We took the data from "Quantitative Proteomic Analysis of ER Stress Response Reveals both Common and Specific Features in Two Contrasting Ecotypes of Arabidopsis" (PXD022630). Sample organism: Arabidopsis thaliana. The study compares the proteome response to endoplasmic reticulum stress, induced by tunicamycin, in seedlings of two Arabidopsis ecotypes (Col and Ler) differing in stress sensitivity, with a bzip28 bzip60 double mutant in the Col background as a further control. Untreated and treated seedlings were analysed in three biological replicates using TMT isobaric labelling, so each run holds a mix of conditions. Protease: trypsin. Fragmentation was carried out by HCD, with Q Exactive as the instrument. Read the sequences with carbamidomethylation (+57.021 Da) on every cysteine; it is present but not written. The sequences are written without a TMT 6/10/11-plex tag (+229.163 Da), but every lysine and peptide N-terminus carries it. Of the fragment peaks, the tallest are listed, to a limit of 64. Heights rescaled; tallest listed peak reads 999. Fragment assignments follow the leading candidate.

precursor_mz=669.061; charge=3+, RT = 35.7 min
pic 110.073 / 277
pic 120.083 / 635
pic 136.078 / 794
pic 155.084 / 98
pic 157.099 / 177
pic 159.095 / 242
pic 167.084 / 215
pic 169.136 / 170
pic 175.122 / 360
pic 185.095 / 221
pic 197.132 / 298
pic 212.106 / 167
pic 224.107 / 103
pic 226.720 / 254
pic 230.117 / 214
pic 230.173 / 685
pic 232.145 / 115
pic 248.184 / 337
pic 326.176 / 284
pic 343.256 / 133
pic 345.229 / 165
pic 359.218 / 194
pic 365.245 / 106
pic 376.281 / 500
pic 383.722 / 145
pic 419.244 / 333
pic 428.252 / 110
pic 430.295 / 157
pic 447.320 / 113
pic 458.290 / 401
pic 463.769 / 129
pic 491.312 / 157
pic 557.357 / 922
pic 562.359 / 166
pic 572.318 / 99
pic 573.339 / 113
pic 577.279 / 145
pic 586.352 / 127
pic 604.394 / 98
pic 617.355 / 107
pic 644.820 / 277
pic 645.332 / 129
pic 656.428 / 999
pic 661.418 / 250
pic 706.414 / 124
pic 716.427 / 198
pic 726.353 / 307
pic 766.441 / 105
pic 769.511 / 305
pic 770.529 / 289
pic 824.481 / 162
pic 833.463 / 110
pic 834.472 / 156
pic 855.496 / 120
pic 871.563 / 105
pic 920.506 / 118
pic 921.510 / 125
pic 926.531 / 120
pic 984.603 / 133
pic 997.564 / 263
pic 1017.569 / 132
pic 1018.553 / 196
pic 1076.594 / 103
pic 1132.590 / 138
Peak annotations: 376.281 (y1 +K), 491.312 (y2 +D), 604.394 (y3 +L), 661.418 (y4 +G), 824.481 (y5 +Y), 343.256 (b1 +I), 586.352 (b3 +NE), 855.496 (b6 +PTA), 926.531 (b7 +A), 997.564 (b8 +A), 766.441 (b5-H2O), 136.078 (Imm-Y), 230.173 (whole tag)
Interpretation: INEPTAAAIAYGLDK
Estimated confidence: 99%
Modifications: only the fixed ones
Theoretical neutral mass: 2004.1297 Da
Specificity: one end was not made by the enzyme
Order not shown by the fragments: N2-E3, P4-A6, I9-A10